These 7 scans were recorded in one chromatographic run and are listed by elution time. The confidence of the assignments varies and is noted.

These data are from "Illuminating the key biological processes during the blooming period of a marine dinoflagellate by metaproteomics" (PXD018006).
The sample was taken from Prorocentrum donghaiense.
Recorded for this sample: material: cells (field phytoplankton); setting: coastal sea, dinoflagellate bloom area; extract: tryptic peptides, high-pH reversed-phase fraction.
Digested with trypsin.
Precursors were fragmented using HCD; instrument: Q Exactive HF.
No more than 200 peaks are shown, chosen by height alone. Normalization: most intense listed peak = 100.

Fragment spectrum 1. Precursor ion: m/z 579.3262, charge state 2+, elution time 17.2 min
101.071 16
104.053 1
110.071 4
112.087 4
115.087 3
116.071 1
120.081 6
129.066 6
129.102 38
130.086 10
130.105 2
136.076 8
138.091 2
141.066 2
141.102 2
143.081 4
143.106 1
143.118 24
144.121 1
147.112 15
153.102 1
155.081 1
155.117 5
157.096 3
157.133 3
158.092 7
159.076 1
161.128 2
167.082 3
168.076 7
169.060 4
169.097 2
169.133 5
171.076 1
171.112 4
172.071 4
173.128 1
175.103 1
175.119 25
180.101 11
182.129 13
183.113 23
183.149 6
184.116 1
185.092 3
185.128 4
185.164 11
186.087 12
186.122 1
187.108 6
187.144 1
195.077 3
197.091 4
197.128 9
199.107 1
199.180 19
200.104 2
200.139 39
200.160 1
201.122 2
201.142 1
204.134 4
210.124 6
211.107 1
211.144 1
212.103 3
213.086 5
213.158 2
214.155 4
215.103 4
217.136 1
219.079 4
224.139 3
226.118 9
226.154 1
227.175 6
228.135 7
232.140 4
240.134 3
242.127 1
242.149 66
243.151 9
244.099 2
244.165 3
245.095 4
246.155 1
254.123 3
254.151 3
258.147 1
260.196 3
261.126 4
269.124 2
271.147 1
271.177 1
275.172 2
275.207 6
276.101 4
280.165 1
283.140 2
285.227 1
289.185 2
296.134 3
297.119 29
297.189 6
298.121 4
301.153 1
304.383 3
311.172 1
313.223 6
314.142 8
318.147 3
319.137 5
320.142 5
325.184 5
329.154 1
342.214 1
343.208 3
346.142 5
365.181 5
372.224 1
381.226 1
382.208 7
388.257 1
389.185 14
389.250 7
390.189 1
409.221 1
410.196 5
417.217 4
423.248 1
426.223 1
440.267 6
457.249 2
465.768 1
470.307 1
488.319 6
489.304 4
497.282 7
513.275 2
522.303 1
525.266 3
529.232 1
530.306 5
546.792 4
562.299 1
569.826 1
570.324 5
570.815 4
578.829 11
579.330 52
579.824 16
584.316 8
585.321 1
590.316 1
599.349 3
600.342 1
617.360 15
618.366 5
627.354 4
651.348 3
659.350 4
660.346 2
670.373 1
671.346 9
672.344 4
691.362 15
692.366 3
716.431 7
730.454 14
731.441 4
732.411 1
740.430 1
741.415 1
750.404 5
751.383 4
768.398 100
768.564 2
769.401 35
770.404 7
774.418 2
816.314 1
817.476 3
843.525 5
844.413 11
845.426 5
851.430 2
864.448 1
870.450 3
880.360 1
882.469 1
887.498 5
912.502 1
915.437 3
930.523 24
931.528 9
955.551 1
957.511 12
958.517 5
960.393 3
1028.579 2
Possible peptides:
- AKLNAELANGR isolated at M+1, probability 0.99
Peak assignments:
112.087,R-NH3 immonium
158.092,y1-NH3
175.119,y1
182.129,b2-H2O
183.113,b2-NH3
184.116,b2-NH3 iso1
200.139,b2
201.142,b2 iso1
232.140,y2
285.227,a3
313.223,b3
329.154,y3-NH3
417.217,y4
513.275,y5-NH3
530.306,y5
569.826,precursor-H2O²⁺
570.324,precursor-H2O²⁺ iso1
578.829,precursor²⁺
579.330,precursor²⁺ iso1
599.349,a6
627.354,b6
659.350,y6
740.430,b7
844.413,y8
957.511,y9
958.517,y9 iso1

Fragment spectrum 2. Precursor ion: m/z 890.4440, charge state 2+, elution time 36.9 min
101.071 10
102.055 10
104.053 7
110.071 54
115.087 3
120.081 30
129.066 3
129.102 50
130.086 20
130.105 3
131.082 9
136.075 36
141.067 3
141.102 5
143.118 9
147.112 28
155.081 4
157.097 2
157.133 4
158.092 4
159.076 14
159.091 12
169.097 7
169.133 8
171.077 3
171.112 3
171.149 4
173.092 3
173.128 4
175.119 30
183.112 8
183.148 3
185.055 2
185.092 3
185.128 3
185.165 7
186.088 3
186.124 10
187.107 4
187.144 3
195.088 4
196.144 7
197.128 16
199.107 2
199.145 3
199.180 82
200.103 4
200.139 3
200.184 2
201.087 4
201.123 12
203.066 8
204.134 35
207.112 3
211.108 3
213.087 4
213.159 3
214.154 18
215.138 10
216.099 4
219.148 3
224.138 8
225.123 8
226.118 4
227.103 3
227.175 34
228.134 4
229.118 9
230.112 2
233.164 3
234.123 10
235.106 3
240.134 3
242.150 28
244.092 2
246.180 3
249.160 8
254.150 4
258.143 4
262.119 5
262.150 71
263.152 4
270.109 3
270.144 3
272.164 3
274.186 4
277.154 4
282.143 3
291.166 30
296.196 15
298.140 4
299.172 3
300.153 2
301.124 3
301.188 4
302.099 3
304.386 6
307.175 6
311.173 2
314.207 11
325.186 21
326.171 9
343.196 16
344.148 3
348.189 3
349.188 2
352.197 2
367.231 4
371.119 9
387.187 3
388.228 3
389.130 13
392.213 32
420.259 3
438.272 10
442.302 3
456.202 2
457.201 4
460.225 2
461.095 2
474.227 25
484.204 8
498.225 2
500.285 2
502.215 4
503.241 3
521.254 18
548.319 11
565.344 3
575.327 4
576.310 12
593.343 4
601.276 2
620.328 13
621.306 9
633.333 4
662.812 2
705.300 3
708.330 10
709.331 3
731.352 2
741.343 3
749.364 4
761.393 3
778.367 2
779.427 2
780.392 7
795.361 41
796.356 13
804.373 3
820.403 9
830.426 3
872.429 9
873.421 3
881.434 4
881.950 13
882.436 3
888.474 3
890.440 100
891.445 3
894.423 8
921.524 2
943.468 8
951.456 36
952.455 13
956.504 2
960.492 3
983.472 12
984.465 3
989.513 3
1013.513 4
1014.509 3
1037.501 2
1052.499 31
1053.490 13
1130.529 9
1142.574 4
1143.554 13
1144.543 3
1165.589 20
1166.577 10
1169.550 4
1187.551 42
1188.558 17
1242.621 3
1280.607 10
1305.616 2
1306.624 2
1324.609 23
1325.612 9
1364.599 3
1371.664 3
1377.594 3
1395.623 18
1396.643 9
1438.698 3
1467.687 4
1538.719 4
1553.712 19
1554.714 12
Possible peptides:
- LISAN(deam)DLTGVSSFPDSR, probability 0.90
Peak assignments:
120.081,F immonium
158.092,y1-NH3
175.119,y1
199.180,a2
200.184,a2 iso1
227.175,b2
240.134,TGV-H2O internal
258.143,TGV internal
262.150,y2
263.152,y2 iso1
296.196,b3-H2O
302.099,AN(deam)D internal
314.207,b3
367.231,b4-H2O
387.187,ISAN(deam) internal
389.130,SAN(deam)D internal
457.201,y4-NH3
474.227,y4
708.330,y6
709.331,y6 iso1
795.361,y7
881.434,precursor-H2O²⁺
890.440,precursor²⁺
894.423,y8
951.456,y9
952.455,y9 iso1
1052.499,y10
1165.589,y11
1280.607,y12
1395.623,y13
1553.712,y15
1554.714,y15 iso1

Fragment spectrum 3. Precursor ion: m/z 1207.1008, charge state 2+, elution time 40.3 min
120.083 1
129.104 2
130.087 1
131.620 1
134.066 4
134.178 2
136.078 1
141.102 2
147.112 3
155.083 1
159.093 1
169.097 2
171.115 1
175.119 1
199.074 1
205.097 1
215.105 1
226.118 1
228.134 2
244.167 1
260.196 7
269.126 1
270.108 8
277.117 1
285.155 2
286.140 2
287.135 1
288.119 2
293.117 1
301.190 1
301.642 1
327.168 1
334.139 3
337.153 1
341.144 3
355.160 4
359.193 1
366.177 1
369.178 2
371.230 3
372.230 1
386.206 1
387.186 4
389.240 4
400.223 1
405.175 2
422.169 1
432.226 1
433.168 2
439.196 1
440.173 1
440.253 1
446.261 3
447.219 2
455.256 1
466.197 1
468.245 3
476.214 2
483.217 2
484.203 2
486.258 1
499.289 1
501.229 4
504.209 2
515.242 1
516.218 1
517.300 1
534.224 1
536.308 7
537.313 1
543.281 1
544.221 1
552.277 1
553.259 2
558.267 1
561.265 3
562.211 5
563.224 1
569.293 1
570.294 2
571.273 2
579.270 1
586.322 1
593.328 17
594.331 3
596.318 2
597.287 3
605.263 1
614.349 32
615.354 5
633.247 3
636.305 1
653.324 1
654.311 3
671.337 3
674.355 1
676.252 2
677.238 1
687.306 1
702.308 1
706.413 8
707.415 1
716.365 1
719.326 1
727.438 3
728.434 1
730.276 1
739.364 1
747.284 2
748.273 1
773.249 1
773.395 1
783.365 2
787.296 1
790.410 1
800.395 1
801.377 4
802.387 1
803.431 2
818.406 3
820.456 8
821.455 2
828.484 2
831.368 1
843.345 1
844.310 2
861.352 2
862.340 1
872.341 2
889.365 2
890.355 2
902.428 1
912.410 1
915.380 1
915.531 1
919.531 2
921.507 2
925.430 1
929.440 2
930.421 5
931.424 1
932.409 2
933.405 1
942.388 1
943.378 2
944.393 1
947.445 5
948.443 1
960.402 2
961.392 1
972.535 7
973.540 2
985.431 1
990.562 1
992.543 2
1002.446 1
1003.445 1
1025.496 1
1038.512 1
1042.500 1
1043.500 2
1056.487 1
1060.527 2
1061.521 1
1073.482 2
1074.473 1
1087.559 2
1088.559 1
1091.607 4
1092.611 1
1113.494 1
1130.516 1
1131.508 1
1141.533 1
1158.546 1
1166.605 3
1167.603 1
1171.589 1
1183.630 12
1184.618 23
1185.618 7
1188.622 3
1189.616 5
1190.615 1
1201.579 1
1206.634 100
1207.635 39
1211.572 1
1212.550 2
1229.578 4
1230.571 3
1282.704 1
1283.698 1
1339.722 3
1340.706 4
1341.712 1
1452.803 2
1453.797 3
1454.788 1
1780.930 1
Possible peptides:
- APGDYENGGVLGVPN(deam)GSTLPAGELK, probability 0.98
Peak assignments:
130.087,y1-NH3
136.078,Y immonium
141.102,a2
147.112,y1
169.097,b2
226.118,b3
260.196,y2
270.108,PGD internal
341.144,b4
355.160,PAGE internal
359.193,GSTL internal
369.178,GVPN(deam) internal
371.230,y3-H2O
372.230,y3-H2O iso1
389.240,y3
433.168,PGDY internal
446.261,y4
468.245,PAGEL internal
476.214,a5
499.289,y5-H2O
504.209,b5
517.300,y5
562.211,PGDYE internal
571.273,PN(deam)GSTL internal
614.349,y6
615.354,y6 iso1
633.247,b6
676.252,PGDYEN internal
727.438,y7
730.276,b7-NH3
747.284,b7
787.296,b8-NH3
828.484,y8
844.310,b9-NH3
932.409,a10
933.405,a10 iso1
942.388,b10-H2O
943.378,b10-NH3
960.402,b10
972.535,y10
973.540,y10 iso1
1073.482,b11
1087.559,y11
1088.559,y11 iso1
1113.494,b12-NH3
1130.516,b12
1166.605,y12-H2O
1167.603,y12-H2O iso1
1171.589,y24²⁺
1184.618,y12
1185.618,y12 iso1
1201.579,a13
1211.572,b13-H2O
1212.550,b13-NH3
1229.578,b13
1230.571,b13 iso1
1283.698,y13
1340.706,y14
1341.712,y14 iso1
1453.797,y15
1454.788,y15 iso1
1780.930,y19

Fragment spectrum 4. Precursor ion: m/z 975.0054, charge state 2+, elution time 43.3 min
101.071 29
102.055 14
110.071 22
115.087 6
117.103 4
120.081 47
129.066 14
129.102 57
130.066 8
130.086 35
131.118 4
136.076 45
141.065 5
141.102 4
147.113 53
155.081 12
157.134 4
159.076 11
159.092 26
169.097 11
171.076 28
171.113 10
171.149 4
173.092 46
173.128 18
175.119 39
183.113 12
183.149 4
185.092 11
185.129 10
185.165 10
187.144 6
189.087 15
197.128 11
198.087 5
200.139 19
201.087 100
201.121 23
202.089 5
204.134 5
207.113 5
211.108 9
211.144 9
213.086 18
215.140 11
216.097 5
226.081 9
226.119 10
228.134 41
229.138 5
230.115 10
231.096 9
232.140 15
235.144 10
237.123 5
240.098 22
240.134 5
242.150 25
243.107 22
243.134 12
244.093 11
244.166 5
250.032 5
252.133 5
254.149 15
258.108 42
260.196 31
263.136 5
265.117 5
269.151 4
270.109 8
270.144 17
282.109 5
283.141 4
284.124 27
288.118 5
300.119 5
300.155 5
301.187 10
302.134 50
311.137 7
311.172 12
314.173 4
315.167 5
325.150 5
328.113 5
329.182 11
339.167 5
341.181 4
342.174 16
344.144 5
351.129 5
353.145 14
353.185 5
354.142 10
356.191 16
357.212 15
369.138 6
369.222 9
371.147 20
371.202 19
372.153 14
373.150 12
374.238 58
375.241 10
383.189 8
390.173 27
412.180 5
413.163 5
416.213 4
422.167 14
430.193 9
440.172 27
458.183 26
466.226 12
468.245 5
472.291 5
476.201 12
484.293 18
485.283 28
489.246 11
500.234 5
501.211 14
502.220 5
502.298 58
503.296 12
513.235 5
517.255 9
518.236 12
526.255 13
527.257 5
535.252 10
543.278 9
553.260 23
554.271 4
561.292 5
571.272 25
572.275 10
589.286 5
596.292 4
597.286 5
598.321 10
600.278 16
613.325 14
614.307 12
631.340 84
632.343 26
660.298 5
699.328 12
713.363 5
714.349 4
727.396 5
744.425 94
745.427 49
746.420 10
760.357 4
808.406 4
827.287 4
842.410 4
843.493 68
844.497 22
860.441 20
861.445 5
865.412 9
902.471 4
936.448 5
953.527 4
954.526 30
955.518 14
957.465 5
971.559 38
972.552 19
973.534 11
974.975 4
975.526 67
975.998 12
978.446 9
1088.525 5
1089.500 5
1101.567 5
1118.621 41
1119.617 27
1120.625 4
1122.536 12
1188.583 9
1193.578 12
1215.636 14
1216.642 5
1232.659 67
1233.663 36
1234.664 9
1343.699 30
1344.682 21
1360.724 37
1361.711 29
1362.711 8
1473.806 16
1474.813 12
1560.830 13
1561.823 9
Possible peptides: not identified

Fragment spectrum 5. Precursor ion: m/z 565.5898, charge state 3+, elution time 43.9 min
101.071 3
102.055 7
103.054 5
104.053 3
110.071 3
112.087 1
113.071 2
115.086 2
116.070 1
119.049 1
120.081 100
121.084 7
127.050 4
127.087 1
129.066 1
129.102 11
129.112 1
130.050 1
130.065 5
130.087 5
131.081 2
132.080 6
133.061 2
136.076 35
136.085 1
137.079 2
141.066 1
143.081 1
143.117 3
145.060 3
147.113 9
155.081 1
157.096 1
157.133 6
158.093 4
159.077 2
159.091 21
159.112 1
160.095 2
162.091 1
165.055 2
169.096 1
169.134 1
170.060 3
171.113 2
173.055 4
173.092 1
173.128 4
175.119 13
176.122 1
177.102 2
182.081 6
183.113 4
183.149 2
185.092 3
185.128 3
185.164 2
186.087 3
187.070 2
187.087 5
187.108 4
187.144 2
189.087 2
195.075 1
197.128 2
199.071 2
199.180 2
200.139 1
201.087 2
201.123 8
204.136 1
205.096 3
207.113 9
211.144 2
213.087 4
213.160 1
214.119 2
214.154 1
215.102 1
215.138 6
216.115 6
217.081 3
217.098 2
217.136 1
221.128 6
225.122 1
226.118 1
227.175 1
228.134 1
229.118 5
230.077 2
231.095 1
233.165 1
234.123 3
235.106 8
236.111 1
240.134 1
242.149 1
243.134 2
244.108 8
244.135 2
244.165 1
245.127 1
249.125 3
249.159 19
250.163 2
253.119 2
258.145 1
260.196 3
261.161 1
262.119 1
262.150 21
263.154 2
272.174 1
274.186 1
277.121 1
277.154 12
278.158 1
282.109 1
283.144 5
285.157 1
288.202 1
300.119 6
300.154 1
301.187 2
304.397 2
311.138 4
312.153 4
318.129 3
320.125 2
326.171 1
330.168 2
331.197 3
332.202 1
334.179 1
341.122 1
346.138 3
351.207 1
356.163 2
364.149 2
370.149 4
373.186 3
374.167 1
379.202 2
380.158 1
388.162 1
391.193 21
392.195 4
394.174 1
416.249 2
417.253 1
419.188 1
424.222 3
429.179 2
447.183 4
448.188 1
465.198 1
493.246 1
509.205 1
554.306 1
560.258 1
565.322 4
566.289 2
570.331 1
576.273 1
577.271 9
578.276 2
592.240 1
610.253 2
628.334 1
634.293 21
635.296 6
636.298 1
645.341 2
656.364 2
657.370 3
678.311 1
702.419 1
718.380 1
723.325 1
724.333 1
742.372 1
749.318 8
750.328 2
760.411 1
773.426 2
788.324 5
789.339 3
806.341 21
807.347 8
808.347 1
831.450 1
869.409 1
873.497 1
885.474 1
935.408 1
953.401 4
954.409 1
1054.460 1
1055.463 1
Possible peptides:
- IYFSETFGDGWESR isolated at M+1, probability 0.99
Peak assignments:
102.055,E immonium
112.087,R-NH3 immonium
120.081,F immonium
121.084,F immonium iso1
129.112,R immonium
136.076,Y immonium
137.079,Y immonium iso1
145.060,GD-CO internal
158.093,y1-NH3
159.091,W immonium
160.095,W immonium iso1
173.055,GD internal
175.119,y1
176.122,y1 iso1
177.102,FG-CO internal
189.087,SE-CO internal
199.071,SE-H2O internal
205.096,FG internal
207.113,FS-CO internal
213.087,ET-H2O internal
216.115,GW-CO internal
217.081,SE internal
217.098,FS-H2O internal
221.128,TF-CO internal
230.077,GDG internal
231.095,ET internal
235.106,FS internal
236.111,FS internal iso1
244.108,GW internal
249.125,TF internal
249.159,a2
250.163,a2 iso1
262.150,y2
263.154,y2 iso1
277.154,b2
278.158,b2 iso1
283.144,YF-CO internal
300.119,SET-H2O internal
311.138,YF internal
318.129,SET internal
320.125,FGD internal
346.138,FSE-H2O internal
364.149,FSE internal
373.186,y3-H2O
374.167,y3-NH3
391.193,y3
392.195,y3 iso1
424.222,b3
465.198,FSET internal
493.246,b4-H2O
577.271,y4
578.276,y4 iso1
634.293,y5
635.296,y5 iso1
636.298,y5 iso2
749.318,y6
750.328,y6 iso1
788.324,y7-H2O
806.341,y7
807.347,y7 iso1
808.347,y7 iso2
953.401,y8
954.409,y8 iso1
1054.460,y9
1055.463,y9 iso1

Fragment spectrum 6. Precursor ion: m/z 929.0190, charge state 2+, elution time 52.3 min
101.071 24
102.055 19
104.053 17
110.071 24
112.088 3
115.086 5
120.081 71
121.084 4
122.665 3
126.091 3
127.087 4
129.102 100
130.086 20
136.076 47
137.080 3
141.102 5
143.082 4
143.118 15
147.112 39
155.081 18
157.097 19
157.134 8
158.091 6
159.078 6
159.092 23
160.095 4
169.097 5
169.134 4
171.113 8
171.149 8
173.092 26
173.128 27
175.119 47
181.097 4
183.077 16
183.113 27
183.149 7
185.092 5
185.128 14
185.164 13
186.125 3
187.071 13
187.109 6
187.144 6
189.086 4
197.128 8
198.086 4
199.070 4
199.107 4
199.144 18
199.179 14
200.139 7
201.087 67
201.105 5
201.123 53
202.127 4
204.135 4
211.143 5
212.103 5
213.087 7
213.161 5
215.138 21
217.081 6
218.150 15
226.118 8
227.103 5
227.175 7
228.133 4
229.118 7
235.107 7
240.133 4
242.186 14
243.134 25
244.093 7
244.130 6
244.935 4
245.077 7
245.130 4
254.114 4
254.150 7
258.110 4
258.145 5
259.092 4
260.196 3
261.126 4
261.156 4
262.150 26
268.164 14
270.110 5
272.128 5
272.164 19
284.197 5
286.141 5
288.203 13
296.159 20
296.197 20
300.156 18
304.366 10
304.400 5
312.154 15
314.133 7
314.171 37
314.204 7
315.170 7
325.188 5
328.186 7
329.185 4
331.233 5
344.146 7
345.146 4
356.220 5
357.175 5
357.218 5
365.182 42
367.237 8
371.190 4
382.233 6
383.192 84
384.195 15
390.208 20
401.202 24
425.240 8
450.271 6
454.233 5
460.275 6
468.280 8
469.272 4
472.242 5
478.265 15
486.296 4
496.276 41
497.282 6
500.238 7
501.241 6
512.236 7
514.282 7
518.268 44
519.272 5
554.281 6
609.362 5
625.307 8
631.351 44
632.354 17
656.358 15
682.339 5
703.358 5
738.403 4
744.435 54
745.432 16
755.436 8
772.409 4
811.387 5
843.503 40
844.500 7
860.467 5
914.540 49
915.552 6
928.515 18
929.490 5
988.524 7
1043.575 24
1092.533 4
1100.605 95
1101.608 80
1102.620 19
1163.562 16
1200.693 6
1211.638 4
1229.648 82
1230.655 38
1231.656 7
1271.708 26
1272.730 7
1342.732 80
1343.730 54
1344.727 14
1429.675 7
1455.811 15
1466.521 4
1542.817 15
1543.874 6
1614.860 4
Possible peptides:
- EALSILEGEAVLLQQSR isolated at M+1, probability 0.90
Peak assignments:
101.071,Q immonium
102.055,a1
112.088,R-NH3 immonium
143.118,AV-CO internal
157.134,AL-CO internal
158.091,y1-NH3
159.078,EG-CO internal
171.113,AV internal
173.092,a2
173.128,LS-CO internal
175.119,y1
183.077,b2-H2O
183.113,LS-H2O internal
185.128,AL internal
185.164,VL-CO internal
187.071,EG internal
199.179,IL-CO internal
201.087,b2
201.123,LS internal
202.127,LS internal iso1
213.161,VL internal
215.138,LE-CO internal
227.175,IL internal
243.134,LE internal
258.110,GEA internal
262.150,y2
284.197,AVL internal
296.159,b3-H2O
296.197,LSI-H2O internal
300.156,LEG internal
314.171,b3
314.204,LSI internal
356.220,ILE internal
357.175,GEAV internal
383.192,b4-H2O
384.195,b4-H2O iso1
390.208,y3
401.202,b4
496.276,b5-H2O
497.282,b5-H2O iso1
514.282,b5
518.268,y4
519.272,y4 iso1
609.362,b6-H2O
631.351,y5
632.354,y5 iso1
738.403,b7-H2O
744.435,y6
745.432,y6 iso1
843.503,y7
844.500,y7 iso1
914.540,y8
915.552,y8 iso1
1043.575,y9
1100.605,y10
1101.608,y10 iso1
1102.620,y10 iso2
1211.638,y11-H2O
1229.648,y11
1230.655,y11 iso1
1231.656,y11 iso2
1342.732,y12
1343.730,y12 iso1
1344.727,y12 iso2
1455.811,y13

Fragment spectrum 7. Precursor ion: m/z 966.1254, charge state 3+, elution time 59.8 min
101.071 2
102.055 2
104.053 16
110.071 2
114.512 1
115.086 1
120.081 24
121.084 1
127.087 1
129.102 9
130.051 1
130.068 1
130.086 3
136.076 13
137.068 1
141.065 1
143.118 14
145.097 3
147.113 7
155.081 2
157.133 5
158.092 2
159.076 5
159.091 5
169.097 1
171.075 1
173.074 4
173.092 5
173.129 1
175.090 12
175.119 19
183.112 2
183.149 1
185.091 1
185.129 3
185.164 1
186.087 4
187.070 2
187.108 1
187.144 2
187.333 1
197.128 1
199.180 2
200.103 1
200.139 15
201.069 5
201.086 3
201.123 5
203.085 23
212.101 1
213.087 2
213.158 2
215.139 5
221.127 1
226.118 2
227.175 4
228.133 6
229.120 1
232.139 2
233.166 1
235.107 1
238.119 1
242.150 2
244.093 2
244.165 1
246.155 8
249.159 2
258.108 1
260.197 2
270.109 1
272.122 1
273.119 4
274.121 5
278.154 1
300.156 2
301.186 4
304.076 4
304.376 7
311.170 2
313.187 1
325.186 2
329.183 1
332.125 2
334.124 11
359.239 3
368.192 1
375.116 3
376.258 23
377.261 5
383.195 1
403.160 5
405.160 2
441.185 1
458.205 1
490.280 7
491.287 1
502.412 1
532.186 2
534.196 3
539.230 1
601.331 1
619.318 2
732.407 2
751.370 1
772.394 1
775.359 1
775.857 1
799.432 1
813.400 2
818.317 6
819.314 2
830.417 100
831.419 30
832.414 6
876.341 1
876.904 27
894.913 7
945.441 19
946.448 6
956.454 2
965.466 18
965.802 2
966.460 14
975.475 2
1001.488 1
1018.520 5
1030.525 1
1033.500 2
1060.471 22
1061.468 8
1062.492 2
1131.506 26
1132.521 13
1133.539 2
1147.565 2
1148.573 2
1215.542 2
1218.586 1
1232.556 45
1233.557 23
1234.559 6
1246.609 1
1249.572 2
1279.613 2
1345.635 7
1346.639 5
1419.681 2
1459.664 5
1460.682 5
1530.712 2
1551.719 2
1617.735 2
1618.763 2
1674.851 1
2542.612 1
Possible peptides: not identified